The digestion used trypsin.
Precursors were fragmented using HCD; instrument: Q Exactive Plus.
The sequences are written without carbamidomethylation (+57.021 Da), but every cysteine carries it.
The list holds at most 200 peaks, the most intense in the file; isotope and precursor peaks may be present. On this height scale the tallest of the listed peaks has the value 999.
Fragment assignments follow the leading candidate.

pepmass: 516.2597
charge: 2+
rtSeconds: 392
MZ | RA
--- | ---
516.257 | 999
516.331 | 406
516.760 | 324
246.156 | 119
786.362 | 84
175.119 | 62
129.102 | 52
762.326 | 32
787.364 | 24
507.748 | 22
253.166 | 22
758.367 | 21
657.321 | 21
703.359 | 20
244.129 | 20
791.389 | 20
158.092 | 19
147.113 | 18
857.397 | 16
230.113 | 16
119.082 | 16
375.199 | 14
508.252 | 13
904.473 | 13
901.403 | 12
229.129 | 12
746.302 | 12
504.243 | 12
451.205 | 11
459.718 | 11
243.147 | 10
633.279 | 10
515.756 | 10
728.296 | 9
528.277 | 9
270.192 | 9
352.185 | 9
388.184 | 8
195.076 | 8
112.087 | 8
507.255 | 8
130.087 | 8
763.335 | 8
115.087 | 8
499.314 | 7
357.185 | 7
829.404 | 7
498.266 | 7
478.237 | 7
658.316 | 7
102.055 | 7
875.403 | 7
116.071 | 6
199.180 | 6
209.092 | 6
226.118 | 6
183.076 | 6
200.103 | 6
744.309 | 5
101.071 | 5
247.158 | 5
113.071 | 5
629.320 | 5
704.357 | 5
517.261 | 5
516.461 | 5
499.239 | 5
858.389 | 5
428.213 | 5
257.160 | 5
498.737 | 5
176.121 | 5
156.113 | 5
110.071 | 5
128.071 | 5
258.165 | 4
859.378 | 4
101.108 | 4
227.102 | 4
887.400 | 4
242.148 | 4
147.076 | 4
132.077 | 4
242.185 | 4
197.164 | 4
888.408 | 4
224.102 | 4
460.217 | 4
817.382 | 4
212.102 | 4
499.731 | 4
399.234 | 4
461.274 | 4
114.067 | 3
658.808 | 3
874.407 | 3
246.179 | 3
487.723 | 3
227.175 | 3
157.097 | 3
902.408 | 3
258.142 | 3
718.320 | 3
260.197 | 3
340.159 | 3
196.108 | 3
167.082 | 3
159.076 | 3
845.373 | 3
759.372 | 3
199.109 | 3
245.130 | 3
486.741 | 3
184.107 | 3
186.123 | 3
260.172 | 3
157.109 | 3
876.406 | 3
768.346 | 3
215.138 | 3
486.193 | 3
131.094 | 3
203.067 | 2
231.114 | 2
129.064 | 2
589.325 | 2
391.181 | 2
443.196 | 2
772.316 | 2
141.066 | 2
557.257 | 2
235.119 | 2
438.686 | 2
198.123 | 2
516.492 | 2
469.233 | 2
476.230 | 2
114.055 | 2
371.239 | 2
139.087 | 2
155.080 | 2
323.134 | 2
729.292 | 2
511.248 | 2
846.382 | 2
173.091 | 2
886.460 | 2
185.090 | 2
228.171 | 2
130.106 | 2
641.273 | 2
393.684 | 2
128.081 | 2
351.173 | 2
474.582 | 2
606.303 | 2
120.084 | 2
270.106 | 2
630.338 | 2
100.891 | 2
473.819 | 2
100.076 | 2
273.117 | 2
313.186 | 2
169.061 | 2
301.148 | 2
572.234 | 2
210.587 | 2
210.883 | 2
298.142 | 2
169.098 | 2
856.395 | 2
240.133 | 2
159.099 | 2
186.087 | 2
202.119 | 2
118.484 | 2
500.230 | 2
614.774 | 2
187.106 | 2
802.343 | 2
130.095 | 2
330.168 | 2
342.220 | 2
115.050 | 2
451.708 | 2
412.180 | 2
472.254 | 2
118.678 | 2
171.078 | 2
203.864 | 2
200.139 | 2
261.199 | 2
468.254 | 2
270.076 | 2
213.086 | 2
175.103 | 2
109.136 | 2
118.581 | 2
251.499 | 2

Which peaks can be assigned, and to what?
175.12: y1 +R
246.16: y2 +A
375.20: y3 +E
504.24: y4 +E
633.28: y5 +E
762.33: y6 +E
459.72: y7++ +R
270.19: b2 +IR
399.23: b3 +E
528.28: b4 +E
657.32: b5 +E
786.36: b6 +E
393.68: b6++
857.40: b7 +A
157.11: y1-H2O
158.09: y1-NH3
229.13: y2-NH3
357.19: y3-H2O
744.31: y6-H2O
901.40: y7-NH3
451.21: y7-NH3++
253.17: b2-NH3
511.25: b4-NH3
768.35: b6-H2O
371.24: a3
758.37: a6
829.40: a7
507.26: prec-H2O++
507.75: prec-NH3++
516.26: prec++
102.06: immonium E
112.09: immonium R-NH3
176.12: y1 isotope
247.16: y2 isotope
451.71: y7-NH3++ isotope
460.22: y7++ isotope
508.25: prec-NH3++ isotope
759.37: a6 isotope
763.34: y6 isotope
787.36: b6 isotope
902.41: y7-NH3 isotope

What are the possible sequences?
IREEEEAR
Reliability: 99%
Not ruled out: none in contention
Probable co-eluting peptide: RNGDESSVPSKDEK (3+), giving y1 147.11, y3 391.18, y6 703.36, b7 746.30, b8 845.37